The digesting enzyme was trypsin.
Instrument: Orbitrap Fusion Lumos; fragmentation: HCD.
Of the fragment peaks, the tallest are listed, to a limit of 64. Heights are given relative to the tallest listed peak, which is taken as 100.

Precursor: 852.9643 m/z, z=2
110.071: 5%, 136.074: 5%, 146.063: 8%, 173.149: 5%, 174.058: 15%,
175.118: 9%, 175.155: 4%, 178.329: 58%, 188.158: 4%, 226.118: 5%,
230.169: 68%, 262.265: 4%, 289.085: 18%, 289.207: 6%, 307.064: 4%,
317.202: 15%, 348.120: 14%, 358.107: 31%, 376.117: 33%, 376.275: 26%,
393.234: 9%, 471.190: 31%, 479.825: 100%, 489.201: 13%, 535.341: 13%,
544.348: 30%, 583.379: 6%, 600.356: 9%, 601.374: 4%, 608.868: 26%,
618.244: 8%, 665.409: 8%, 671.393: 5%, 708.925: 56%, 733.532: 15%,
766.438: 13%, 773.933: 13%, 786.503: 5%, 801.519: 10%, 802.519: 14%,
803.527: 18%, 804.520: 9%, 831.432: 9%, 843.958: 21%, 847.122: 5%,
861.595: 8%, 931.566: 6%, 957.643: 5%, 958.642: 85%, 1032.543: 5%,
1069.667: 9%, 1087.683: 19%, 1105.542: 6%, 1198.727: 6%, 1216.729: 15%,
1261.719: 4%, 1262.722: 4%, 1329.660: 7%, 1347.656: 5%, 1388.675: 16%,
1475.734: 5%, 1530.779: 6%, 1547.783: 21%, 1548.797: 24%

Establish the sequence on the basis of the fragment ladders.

A neutral mass of 1703.914 Da follows from the precursor at m/z 852.9643 with charge 2+.

Beginning at water plus a proton (19.018), read the y ions from the C-terminus:
y1 376.275: +357.257 = K(+229.16)
y2 733.532: +357.257 = K(+229.16)
y3 861.595: +128.063 = Q
y4 958.642: +97.047 = P
y5 1087.683: +129.041 = E
y6 1216.729: +129.046 = E
Last y ion to whole peptide (MH+): 488.19 = a stretch that the mass alone does not identify

The b ladder begins at 1.007 (a proton) and is read from the N-terminus:
b1 174.058: +173.051 = M with the terminal +42.01
b2 289.085: +115.027 = D
b3 376.117: +87.032 = S
b4 489.201: +113.084 = L/I
b5 618.244: +129.043 = E
b? 1329.660: +711.416 = a stretch that the mass alone does not identify
From the final b ion to the whole peptide (MH+ minus water): 357.25 = K(+229.16)

Sequence matched: [Acetyl]-MDSLEEPQK[TMT6plex]K[TMT6plex] (theoretical mass 1703.917 Da). Note that the steps do not separate L from I.

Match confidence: confident
Interpreted peaks: 146.063 = a1; 174.058 = b1; 226.118 = internal-PQ; 230.169 = tag ion; 289.085 = b2; 348.120 = a3; 358.107 = b3-H2O; 376.117 = b3; 376.275 = y1; 471.190 = b4-H2O; 489.201 = b4; 535.341 = y5-H2O^2+; 544.348 = y5^2+; 583.379 = internal-PQK[TMT6plex]; 600.356 = y6-NH3^2+; 608.868 = y6^2+; 618.244 = b5; 665.409 = y7^2+; 708.925 = y8^2+; 733.532 = y2; 766.438 = y9^2+; 843.958 = precursor-H2O^2+; 861.595 = y3; 958.642 = y4; 1069.667 = y5-H2O; 1087.683 = y5; 1198.727 = y6-H2O; 1216.729 = y6; 1329.660 = b9